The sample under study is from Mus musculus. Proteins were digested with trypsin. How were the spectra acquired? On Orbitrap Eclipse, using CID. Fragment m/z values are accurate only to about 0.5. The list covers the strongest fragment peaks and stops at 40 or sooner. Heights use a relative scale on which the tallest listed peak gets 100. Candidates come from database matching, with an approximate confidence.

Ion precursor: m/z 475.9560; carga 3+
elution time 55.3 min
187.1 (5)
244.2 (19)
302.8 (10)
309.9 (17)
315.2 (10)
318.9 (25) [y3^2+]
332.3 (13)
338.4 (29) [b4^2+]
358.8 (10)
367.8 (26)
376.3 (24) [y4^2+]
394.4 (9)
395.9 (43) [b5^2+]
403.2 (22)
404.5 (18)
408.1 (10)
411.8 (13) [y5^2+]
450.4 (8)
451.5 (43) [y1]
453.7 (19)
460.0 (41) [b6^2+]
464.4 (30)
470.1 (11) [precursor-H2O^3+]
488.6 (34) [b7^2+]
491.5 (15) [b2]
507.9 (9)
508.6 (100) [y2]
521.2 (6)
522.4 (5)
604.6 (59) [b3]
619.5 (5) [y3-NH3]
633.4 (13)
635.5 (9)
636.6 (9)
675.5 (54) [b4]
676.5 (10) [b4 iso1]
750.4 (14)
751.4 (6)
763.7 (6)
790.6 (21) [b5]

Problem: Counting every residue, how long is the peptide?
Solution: It contains 8 residues.

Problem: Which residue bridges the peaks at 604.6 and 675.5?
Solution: The separation is 70.9, consistent with alanine (A) at residue mass 71.0.

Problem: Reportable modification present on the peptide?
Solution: Yes, the following: a TMTpro tag on the N-terminus and a TMTpro tag on K8.

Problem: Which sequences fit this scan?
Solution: (+304.21)-SVLADQGK(+304.21) (prob. 99%)

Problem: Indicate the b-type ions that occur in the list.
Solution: b2, b3, b4, b5, b6 and b7.

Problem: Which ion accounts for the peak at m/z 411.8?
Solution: The peak at m/z 411.8 belongs to y5^2+, i.e. the last 5 residues (ADQGK), charge 2+.

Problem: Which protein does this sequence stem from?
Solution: Bcl-2-associated transcription factor 1 (Bclaf1, Q8K019), residues 412 to 419.